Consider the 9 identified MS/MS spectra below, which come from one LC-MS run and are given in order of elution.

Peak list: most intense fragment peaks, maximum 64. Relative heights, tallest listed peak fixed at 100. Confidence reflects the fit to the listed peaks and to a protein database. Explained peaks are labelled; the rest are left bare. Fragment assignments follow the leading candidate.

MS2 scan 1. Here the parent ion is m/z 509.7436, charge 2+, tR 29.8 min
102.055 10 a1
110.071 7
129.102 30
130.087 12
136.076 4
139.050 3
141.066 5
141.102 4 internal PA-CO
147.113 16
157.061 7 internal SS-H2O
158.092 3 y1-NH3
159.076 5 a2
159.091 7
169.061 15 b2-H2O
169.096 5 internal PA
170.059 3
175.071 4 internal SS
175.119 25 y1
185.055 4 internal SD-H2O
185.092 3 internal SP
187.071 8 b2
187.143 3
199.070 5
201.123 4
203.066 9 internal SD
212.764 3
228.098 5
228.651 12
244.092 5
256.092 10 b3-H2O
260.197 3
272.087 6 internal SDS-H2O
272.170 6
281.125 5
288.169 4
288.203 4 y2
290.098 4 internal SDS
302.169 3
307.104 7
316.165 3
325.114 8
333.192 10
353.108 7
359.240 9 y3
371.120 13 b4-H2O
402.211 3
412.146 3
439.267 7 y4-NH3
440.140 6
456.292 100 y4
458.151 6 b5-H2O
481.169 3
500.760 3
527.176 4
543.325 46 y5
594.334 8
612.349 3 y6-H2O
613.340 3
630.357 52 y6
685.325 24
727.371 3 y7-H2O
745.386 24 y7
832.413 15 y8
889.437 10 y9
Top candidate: EGSDSSPALR
Certainty: 99%
Calculated mass: 1017.4727 Da
Bonds covered: 9 of 9
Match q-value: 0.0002
Precursor neutral mass: 1017.473 Da
Order not shown by the fragments: none

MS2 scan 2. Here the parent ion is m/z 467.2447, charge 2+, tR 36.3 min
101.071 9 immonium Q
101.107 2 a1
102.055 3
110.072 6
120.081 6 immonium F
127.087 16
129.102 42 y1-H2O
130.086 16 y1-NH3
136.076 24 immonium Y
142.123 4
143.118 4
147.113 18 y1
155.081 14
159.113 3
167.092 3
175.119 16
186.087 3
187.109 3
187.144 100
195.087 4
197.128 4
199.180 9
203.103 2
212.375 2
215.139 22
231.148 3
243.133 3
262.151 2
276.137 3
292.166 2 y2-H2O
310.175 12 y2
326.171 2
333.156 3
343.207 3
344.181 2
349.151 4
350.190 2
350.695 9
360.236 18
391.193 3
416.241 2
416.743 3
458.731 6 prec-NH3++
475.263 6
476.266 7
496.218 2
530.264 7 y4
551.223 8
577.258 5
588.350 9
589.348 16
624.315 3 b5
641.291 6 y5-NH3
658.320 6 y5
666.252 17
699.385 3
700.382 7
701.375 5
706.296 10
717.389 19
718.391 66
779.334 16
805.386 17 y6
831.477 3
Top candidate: KFQGYYK
Certainty: 99%
Calculated mass: 932.4756 Da
Bonds covered: 5 of 6
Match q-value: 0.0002
Precursor neutral mass: 932.475 Da
Order not shown by the fragments: G4-Y5

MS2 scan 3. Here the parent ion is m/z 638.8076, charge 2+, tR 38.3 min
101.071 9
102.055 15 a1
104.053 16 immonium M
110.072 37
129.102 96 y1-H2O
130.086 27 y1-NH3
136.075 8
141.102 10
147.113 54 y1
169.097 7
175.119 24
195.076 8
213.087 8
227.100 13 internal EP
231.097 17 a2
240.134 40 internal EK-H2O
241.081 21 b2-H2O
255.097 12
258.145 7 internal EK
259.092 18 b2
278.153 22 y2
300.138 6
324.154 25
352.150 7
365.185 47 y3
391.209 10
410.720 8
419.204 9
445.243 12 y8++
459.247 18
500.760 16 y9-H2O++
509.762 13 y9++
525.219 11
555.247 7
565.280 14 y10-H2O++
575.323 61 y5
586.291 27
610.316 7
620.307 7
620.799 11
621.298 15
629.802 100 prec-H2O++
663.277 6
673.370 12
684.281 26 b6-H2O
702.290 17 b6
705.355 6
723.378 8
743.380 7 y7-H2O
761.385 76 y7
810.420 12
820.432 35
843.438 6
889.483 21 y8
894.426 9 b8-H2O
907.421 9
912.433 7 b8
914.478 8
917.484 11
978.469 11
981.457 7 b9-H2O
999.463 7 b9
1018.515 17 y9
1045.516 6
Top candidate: EEEKGEPISMK
Certainty: 99%
Calculated mass: 1275.6017 Da
Bonds covered: 7 of 10
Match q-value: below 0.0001
Precursor neutral mass: 1275.601 Da
Order not shown by the fragments: G5-E6, P7-I8

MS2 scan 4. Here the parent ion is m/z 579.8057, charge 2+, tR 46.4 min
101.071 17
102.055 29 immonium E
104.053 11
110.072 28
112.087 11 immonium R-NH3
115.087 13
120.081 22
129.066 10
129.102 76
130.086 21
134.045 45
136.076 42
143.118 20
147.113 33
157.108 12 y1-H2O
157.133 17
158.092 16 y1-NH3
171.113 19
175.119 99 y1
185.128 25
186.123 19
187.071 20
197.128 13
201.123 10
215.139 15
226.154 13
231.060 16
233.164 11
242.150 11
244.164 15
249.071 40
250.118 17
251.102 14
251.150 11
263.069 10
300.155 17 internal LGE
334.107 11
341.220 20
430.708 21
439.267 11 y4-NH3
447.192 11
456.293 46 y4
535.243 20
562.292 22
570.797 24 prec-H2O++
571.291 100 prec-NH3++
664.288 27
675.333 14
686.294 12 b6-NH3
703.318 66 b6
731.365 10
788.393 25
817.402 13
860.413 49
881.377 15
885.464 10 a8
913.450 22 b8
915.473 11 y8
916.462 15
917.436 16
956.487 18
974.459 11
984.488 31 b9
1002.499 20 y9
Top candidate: RSC[+57.0215]LGEPLAR
Certainty: 99%
Calculated mass: 1157.5975 Da
Bonds covered: 5 of 9
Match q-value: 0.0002
Precursor neutral mass: 1157.597 Da
Order not shown by the fragments: C3-E6, P7-L8

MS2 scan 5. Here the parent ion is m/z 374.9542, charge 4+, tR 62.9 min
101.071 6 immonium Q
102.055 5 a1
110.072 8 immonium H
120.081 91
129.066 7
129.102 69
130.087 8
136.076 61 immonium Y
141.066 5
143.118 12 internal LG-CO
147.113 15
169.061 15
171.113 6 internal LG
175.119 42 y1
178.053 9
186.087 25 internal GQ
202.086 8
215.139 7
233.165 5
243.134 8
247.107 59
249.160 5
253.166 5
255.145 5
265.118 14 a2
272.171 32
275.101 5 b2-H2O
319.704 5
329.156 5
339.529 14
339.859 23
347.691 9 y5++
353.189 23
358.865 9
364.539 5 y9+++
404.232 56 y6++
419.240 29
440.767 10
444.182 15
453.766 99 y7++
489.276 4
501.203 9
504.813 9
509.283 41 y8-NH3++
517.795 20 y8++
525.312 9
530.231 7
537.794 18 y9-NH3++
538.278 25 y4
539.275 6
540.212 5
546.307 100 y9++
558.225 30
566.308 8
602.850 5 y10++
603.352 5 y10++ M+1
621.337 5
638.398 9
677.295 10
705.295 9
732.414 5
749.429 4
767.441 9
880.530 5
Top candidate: EYLGQVLRPHER
Certainty: 99%
Calculated mass: 1495.7896 Da
Bonds covered: 8 of 11
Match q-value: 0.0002
Precursor neutral mass: 1495.788 Da
Order not shown by the fragments: E1-Y2, P9-E11
Probably mixed in: RGDDGGFFPR [z=3] - 272.17 -> y2, 329.16 -> b3, 419.24 -> y3, 444.18 -> b4, 501.20 -> b5, 558.23 -> b6, 566.31 -> y4, 705.30 -> b7

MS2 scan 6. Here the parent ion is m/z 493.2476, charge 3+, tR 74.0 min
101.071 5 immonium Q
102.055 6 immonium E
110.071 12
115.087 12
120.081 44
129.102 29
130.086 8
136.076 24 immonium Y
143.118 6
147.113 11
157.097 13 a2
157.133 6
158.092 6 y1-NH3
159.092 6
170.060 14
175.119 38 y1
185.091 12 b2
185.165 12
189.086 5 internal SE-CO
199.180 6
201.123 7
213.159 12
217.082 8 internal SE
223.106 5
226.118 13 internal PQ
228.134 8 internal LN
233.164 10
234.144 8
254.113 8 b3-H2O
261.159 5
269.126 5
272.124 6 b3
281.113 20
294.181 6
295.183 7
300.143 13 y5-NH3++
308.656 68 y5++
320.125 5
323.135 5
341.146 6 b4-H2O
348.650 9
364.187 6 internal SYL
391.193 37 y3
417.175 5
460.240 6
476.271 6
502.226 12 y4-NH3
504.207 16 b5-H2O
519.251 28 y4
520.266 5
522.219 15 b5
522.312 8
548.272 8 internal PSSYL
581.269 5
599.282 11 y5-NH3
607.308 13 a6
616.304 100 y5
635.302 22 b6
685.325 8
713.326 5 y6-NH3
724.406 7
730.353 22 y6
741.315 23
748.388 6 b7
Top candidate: SPSSYLLNPQSER
Certainty: 99%
Calculated mass: 1476.7209 Da
Bonds covered: 9 of 12
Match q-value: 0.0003
Precursor neutral mass: 1476.721 Da
Order not shown by the fragments: S1-P2, S4-Y5, S11-E12

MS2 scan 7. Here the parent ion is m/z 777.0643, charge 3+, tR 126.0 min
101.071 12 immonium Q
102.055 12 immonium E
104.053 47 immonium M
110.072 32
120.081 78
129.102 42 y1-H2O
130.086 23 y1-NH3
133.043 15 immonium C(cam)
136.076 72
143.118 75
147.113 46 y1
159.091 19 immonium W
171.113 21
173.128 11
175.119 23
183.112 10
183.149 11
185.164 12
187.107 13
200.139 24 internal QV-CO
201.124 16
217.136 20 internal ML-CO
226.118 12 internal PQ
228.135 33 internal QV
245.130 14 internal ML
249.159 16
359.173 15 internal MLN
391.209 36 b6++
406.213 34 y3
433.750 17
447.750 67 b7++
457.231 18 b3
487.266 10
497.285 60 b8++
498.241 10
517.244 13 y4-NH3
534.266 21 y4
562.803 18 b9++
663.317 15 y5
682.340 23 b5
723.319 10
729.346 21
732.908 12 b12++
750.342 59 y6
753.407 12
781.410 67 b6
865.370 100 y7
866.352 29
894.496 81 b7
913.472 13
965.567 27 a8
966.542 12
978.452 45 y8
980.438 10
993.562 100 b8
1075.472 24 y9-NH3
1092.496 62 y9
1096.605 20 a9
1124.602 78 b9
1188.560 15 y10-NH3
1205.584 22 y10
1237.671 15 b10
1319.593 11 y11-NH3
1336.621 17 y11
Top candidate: NWRPQVLVMLNLDSEQC[+57.0215]VK
Certainty: 99%
Calculated mass: 2328.1719 Da
Bonds covered: 14 of 18
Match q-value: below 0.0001
Precursor neutral mass: 2328.171 Da
Order not shown by the fragments: N1-R3, P4-Q5, C17-V18

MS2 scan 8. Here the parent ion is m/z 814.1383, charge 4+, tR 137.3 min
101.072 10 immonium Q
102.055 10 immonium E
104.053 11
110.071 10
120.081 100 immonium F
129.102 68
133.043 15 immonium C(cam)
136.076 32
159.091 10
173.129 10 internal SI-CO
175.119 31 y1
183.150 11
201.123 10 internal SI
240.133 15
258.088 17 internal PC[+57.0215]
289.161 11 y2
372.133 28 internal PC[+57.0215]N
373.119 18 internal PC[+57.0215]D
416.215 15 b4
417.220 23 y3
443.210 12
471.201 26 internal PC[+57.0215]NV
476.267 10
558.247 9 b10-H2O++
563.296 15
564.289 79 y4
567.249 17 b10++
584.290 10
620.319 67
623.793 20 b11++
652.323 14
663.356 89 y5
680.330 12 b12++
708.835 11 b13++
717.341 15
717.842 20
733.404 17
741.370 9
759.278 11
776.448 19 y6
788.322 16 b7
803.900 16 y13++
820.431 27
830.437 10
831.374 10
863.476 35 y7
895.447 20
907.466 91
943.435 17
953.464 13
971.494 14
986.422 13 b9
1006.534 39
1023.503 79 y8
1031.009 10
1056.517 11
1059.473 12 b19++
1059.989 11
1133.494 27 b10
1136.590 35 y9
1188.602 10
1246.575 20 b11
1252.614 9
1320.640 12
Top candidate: TKGEPC[+57.0215]DPTFILGC[+57.0215]APC[+57.0215]NVIC[+57.0215]SIVFQNR
Certainty: 99%
Calculated mass: 3252.5188 Da
Bonds covered: 17 of 27
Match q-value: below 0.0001
Precursor neutral mass: 3252.524 Da
Order not shown by the fragments: T1-E4, P5-D7, P8-T9, C14-A15, P16-V19
Probably mixed in: GSEKPLEQTFANMVSSLGSGMIR [z=3] - 476.27 -> y4, 563.30 -> y5, 620.32 -> y6, 733.40 -> y7, 820.43 -> y8, 907.47 -> y9, 1006.53 -> y10

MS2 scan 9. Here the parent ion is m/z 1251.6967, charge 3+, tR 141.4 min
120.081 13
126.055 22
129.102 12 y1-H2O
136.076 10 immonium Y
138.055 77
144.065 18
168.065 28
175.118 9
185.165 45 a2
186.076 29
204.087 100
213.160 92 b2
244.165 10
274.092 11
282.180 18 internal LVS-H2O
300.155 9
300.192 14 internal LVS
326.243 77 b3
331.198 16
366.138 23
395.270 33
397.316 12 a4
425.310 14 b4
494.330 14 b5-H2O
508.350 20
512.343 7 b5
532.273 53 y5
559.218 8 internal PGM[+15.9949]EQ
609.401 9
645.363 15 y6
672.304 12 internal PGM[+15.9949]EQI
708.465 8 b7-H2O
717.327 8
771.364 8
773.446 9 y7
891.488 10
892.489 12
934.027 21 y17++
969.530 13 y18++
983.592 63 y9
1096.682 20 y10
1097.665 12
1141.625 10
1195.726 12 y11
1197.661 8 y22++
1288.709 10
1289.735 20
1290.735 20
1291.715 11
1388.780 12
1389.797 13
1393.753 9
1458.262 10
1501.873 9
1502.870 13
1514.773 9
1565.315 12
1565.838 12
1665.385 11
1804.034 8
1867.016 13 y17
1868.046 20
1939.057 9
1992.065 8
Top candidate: LVLVSITLENNYLTLEAPGM[+15.9949]EQIVLPIKLPSSNK
Certainty: 90%
Calculated mass: 3752.0686 Da
Bonds covered: 13 of 33
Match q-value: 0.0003
Precursor neutral mass: 3752.068 Da
Order not shown by the fragments: L1-V2, I6-Y12, L13-E16, P18-I23, P26-I27, P30-K34

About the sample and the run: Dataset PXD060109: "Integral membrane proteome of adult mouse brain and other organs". Taxon: Mus musculus. Conditions of this sample: genotype: wild type; material: intestine; extract: integral membrane fraction (carbonate-extracted); time: adult. The proteins had been digested by trypsin.